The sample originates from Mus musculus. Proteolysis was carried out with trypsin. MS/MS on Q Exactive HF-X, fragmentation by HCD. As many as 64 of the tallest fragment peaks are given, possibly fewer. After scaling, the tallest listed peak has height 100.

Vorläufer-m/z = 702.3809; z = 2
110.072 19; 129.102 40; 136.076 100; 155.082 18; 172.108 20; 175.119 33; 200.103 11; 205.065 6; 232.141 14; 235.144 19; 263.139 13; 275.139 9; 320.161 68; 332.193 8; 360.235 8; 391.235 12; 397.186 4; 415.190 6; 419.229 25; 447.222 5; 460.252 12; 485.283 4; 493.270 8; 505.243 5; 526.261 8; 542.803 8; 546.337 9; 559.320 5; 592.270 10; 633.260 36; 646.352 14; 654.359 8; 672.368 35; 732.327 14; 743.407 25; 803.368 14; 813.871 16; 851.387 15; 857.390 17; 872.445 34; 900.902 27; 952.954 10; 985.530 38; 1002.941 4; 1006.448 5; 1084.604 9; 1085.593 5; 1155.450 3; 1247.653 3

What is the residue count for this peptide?
Peptide length = 13 residues.

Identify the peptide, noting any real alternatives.
GVYVIEAPKDGQK
Match confidence: confident
Could also be: nothing close

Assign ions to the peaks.
136.076 is Y immonium, 320.161 is b3, 129.102 is a2, 985.530 is y9, 672.368 is y6, 872.445 is y8, 743.407 is y7, 419.229 is b4, 235.144 is internal-VY-CO, 263.139 is internal-VY, 391.235 is a4, 1084.604 is y10, 493.270 is y9++, 542.803 is y10++, 526.261 is internal-PKDGQ, 654.359 is y6-H2O, 332.193 is y3, 447.222 is y4, 1247.653 is y11

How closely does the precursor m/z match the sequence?
Theoretical m/z = 702.3801, thus error = +1.2 ppm.

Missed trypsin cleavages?
The number of missed sites is 1: after K9.